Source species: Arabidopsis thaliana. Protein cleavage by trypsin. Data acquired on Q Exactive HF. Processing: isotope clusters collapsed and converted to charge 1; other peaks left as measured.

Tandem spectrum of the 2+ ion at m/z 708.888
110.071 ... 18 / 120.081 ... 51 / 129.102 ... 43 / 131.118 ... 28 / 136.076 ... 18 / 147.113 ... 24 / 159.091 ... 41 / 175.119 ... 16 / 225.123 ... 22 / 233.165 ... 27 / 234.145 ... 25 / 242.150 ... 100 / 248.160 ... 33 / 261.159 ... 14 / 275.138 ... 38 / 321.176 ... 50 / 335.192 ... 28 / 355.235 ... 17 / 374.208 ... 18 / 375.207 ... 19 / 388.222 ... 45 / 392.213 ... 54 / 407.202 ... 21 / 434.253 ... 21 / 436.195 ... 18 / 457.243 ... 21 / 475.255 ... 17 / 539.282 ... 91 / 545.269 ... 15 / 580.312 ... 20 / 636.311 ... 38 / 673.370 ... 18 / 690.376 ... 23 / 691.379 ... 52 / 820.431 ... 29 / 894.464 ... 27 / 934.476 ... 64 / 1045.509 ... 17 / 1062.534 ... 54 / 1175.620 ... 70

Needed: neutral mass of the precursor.
With 1.00728 as the proton mass, (m/z − 1.00728) × 2 = 1415.761 Da.

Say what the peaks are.
175.12  y_1 +R
436.20  y_3 +C[Carbamidomethyl]T
636.31  y_5 +SI
820.43  y_7 +LA
934.48  y_8 +N
1062.53  y_9 +Q
1175.62  y_10 +L
242.15  b_2 +LQ
355.24  b_3 +L
1045.51  y_9-NH3
225.12  b_2-NH3
580.31  b_5-NH3

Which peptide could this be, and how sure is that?
- LQLQNLASIC[Carbamidomethyl]TR	0.99

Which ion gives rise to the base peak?
The ion b_2 accounts for m/z 242.150: the first 2 residues (LQ), charge 1+.